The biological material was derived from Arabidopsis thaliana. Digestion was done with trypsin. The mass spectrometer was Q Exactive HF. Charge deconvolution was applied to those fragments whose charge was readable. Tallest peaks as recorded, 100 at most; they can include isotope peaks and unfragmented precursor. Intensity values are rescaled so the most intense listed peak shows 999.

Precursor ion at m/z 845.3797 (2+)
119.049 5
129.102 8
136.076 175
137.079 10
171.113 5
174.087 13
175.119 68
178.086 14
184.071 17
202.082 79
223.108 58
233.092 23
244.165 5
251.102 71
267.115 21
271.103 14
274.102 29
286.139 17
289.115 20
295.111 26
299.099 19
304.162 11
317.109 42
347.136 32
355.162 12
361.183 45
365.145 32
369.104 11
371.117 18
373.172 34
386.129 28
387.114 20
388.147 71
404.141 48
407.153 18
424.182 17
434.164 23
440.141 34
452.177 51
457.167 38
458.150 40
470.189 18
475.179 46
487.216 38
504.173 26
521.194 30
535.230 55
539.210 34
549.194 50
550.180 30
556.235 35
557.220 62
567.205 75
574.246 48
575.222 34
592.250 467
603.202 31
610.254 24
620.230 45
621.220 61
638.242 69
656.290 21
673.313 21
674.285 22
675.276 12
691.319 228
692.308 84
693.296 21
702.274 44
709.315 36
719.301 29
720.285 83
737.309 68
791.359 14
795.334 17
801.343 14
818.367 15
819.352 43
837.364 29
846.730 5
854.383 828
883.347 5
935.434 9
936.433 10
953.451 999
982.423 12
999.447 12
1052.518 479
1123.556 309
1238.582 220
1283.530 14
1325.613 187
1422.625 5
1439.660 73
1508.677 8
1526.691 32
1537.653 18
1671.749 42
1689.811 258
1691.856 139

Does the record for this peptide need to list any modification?
Yes. Modification entry: propionamide on C12.

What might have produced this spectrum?
YSNSDAVVYVGC(pam)GER (fairly high, 90%)

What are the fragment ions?
- y8, 953.451
- y7, 854.383
- y9, 1052.518
- y5, 592.250
- y10, 1123.556
- y6, 691.319
- y11, 1238.582
- y12, 1325.613
- immonium Y, 136.076
- b7-NH3, 720.285
- internal-SN, 202.082
- b5, 567.205
- y13, 1439.660
- internal-NSDA, 388.147
- b2, 251.102
- b6, 638.242
- y1, 175.119
- b7, 737.309
- b6-NH3, 621.220
- a2, 223.108
- y4, 535.230
- b4, 452.177
- b5-H2O, 549.194
- internal-SNSD, 404.141
- y5-H2O, 574.246
- b6-H2O, 620.230
- y3, 361.183
- b8-NH3, 819.352
- internal-NSD, 317.109
- a7, 709.315
- internal-SDAV, 373.172
- a5, 539.210
- y5-NH3, 575.222
- b3, 365.145
- y14, 1526.691
- b3-H2O, 347.136
- b5-NH3, 550.180
- y7-NH3, 837.364
- b7-H2O, 719.301
- internal-SDA, 274.102
- b4-H2O, 434.164
- b2-H2O, 233.092
- y6-H2O, 673.313
- internal-SNS, 289.115
- internal-NSD-H2O, 299.099
- internal-DAV, 286.139
- a4, 424.182
- internal-SN-H2O, 184.071
- b8-H2O, 818.367
- internal-SNS-H2O, 271.103
- internal-SN-CO, 174.087
- b9-NH3, 982.423
- b9, 999.447
- y2, 304.162
- y8-NH3, 936.433
- immonium Y isotope, 137.079
- y8-H2O, 935.434
- y14-H2O, 1508.677
- y13-NH3, 1422.625
- internal-AV, 171.113

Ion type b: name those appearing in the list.
b2, b3, b4, b5, b6, b7 and b9.

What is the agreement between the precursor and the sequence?
From the calculated m/z, 845.3805, an error of -0.9 ppm follows.